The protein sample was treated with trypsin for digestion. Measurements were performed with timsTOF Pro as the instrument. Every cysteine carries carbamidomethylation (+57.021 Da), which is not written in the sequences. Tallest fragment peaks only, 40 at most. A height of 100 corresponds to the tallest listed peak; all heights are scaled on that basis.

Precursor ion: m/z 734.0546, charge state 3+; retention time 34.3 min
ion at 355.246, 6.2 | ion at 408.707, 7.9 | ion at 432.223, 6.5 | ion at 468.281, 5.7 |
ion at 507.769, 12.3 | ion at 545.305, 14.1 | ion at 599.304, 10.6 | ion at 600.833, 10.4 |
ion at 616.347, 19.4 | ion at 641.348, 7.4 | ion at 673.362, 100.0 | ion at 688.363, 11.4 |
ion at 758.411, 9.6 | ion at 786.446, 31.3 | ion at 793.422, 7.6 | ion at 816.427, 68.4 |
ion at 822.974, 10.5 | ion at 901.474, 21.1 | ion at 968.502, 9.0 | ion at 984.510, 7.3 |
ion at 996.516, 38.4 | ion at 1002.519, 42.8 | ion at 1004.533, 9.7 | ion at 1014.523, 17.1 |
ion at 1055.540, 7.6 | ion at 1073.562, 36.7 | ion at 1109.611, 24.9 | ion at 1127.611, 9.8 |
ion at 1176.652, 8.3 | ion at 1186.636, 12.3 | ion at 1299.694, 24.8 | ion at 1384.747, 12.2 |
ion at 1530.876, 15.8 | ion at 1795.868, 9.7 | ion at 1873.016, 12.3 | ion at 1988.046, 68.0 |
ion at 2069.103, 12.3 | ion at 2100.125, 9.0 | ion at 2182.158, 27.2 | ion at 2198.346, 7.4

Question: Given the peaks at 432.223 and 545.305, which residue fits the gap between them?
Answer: The distance between the peaks is 113.082, which fits the residue mass of leucine or isoleucine (L/I), 113.084.

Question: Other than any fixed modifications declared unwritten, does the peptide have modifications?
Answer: No modifications to list.

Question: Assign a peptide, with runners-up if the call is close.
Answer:
1. IPSAVGYQPTLATDLGALQER (99%)

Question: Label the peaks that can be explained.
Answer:
- 432.223: y3+
- 545.305: y4+
- 616.347: y5+
- 673.362: y6+
- 786.446: y7+
- 901.474: y8+
- 1002.519: y9+
- 1073.562: y10+
- 1186.636: y11+
- 1384.747: y13+
- 468.281: b5+
- 688.363: b7+
- 816.427: b8+
- 1014.523: b10+
- 1127.611: b11+
- 1299.694: b13+
- 984.510: y9-H2O+
- 1055.540: y10-H2O+
- 996.516: b10-H2O+
- 1109.611: b11-H2O+
- 599.304: int. PTLATD

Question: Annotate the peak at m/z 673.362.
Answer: The peak at m/z 673.362 comes from y6+, that is, the last 6 residues (GALQER), charge 1+.

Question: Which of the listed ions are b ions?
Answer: b5, b7, b8, b10, b11 and b13.

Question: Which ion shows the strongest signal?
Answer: You are looking at y6+ at m/z 673.362, which corresponds to the last 6 residues (GALQER), charge 1+.

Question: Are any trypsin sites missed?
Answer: None.